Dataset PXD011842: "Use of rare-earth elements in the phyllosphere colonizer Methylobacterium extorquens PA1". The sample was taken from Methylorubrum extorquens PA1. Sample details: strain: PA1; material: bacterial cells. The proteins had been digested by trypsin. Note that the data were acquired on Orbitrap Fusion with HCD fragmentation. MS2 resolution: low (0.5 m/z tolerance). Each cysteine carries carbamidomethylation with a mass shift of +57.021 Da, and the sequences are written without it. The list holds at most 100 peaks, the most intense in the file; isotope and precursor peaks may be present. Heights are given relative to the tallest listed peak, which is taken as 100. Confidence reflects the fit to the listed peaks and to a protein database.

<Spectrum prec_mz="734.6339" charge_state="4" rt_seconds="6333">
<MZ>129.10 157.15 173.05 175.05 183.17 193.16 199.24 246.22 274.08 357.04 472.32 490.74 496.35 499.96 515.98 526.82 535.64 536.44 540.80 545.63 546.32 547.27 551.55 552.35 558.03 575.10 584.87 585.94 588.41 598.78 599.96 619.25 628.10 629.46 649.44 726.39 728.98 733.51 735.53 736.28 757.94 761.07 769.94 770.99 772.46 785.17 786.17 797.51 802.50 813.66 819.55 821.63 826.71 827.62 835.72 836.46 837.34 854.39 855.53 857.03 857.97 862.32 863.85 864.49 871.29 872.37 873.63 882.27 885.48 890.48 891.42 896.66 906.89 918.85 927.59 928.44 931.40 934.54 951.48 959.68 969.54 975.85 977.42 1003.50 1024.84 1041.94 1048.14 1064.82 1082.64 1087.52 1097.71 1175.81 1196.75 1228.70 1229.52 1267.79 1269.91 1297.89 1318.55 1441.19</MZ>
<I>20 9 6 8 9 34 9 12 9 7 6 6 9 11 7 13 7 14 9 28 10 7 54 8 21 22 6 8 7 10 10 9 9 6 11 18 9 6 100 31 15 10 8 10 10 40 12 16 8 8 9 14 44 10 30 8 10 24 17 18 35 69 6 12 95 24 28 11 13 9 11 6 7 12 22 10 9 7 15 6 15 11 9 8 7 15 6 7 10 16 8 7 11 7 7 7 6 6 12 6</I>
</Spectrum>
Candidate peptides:
1) KIDGMKPIDVVTGDVTALLDGFRETASS (prob. 0.99)
Calculated mass: 2934.5008 Da
Precursor error: +1.9 ppm
Matched intensity: 31%
Backbone bonds with an ion: 13 of 27
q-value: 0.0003
Protein match: Adenylate kinase (adk, A9W4R9)
Taxon: Methylorubrum extorquens
Order not shown by the fragments: K1-D9, G13-V15, F22-E24, T25-A26
Fragment assignments: 193.16 [y2 +SS] | 797.51 [y7] | 854.39 [y8 +G] | 969.54 [y9 +D] | 1082.64 [y10 +L] | 499.96 [b9++] | 1097.71 [b10 +V] | 1196.75 [b11 +V] | 1297.89 [b12 +T] | 649.44 [b12++] | 785.17 [b15++ +GDV] | 835.72 [b16++ +T] | 871.29 [b17++ +A] | 927.59 [b18++ +L] | 1041.94 [b20++ +LD] | 857.97 [b24+++] | 246.22 [y3-H2O] | 836.46 [y8-H2O] | 951.48 [y9-H2O] | 826.71 [b16-H2O++] | 1269.91 [a12]